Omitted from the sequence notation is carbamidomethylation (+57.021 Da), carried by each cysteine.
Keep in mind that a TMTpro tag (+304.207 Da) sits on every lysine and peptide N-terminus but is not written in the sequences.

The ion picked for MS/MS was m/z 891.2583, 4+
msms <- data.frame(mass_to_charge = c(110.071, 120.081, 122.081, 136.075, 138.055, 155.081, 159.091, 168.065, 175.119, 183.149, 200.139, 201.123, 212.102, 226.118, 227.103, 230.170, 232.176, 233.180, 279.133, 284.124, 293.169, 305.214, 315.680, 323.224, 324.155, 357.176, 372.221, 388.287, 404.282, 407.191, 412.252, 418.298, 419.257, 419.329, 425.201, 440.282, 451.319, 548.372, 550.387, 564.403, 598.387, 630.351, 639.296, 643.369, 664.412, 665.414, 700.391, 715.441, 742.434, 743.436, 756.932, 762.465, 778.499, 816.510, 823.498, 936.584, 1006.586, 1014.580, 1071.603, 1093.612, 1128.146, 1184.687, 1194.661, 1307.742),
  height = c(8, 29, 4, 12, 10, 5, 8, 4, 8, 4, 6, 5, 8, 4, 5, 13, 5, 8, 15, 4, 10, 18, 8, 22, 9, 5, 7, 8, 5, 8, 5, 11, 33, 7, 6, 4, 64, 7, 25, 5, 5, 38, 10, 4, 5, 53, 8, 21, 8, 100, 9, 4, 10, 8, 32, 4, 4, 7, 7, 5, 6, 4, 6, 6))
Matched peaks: nothing assigned
Top hit: none found

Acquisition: organism=Homo sapiens. Proteolysis was carried out with trypsin. Spectra from Orbitrap Exploris 480, fragmentation method HCD.